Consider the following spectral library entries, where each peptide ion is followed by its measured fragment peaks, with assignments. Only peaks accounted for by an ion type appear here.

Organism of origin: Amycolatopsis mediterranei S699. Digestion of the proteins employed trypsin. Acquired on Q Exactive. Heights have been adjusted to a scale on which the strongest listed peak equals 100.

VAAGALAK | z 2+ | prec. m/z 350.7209
72.081 (Intensität 100) [imm. V]
84.081 (Intensität 8) [imm. K-NH3]
86.097 (Intensität 39) [imm. L/I]
115.087 (Intensität 2) [internal AA-CO]
129.102 (Intensität 13) [y1-H2O]
130.086 (Intensität 4) [y1-NH3]
143.081 (Intensität 1) [internal AA]
143.118 (Intensität 29) [a2]
147.113 (Intensität 10) [y1]
171.112 (Intensität 18) [b2]
200.103 (Intensität 6) [internal AAG]
200.139 (Intensität 2) [y2-H2O]
201.123 (Intensität 3) [y2-NH3]
218.149 (Intensität 11) [y2]
242.150 (Intensität 3) [b3]
256.165 (Intensität 1) [internal ALA]
271.140 (Intensität 7) [internal AAGA]
313.186 (Intensität 6) [internal AGAL]
331.234 (Intensität 5) [y3]
402.272 (Intensität 1) [y4]
459.291 (Intensität 7) [y5]
530.328 (Intensität 26) [y6]
601.365 (Intensität 20) [y7]
Assignment confidence: near certain

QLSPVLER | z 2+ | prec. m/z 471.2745
70.066 (Intensität 36) [imm. P]
72.081 (Intensität 29) [imm. V]
84.045 (Intensität 17) [imm. E-H2O]
86.097 (Intensität 51) [imm. L/I]
101.071 (Intensität 10) [a1]
102.055 (Intensität 3) [imm. E]
112.087 (Intensität 3) [imm. R-NH3]
157.096 (Intensität 7) [internal SP-CO]
158.092 (Intensität 4) [y1-NH3]
169.133 (Intensität 28) [internal PV-CO]
175.119 (Intensität 44) [y1]
185.091 (Intensität 6) [internal SP]
185.164 (Intensität 19) [internal VL-CO]
197.128 (Intensität 46) [internal PV]
201.123 (Intensität 4) [internal LS]
213.159 (Intensität 7) [internal VL]
214.154 (Intensität 44) [a2]
224.139 (Intensität 30) [b2-H2O]
225.122 (Intensität 14) [b2-NH3]
242.150 (Intensität 16) [b2]
284.161 (Intensität 5) [internal SPV]
287.134 (Intensität 3) [y2-NH3]
304.161 (Intensität 16) [y2]
307.187 (Intensität 52) [y5^2]
310.212 (Intensität 2) [internal PVL]
311.171 (Intensität 18) [b3-H2O]
312.153 (Intensität 11) [b3-NH3]
329.182 (Intensität 7) [b3]
350.702 (Intensität 6) [y6^2]
400.218 (Intensität 4) [y3-NH3]
417.244 (Intensität 42) [y3]
462.269 (Intensität 45) [p-H2O^2]
507.291 (Intensität 2) [b5-H2O]
516.313 (Intensität 28) [y4]
596.341 (Intensität 2) [y5-NH3]
613.366 (Intensität 82) [y5]
683.374 (Intensität 5) [y6-NH3]
700.398 (Intensität 100) [y6]
813.481 (Intensität 9) [y7]
Assignment confidence: near certain

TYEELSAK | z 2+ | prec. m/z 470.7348
74.060 (Intensität 21) [a1]
84.045 (Intensität 11) [imm. E-H2O]
84.081 (Intensität 11) [imm. K-NH3]
86.097 (Intensität 19) [imm. L/I]
102.055 (Intensität 4) [imm. E]
129.102 (Intensität 21) [y1-H2O]
130.086 (Intensität 5) [y1-NH3]
136.075 (Intensität 21) [imm. Y]
147.112 (Intensität 15) [y1]
159.076 (Intensität 3) [internal SA]
201.123 (Intensität 4) [y2-NH3]
218.150 (Intensität 6) [y2]
237.123 (Intensität 100) [a2]
259.092 (Intensität 5) [internal EE]
265.118 (Intensität 13) [b2]
287.172 (Intensität 2) [y3-H2O]
293.113 (Intensität 3) [internal YE]
305.181 (Intensität 14) [y3]
418.264 (Intensität 11) [y4]
529.296 (Intensität 3) [y5-H2O]
547.308 (Intensität 13) [y5]
658.339 (Intensität 10) [y6-H2O]
676.349 (Intensität 51) [y6]
839.405 (Intensität 8) [y7]
Assignment confidence: near certain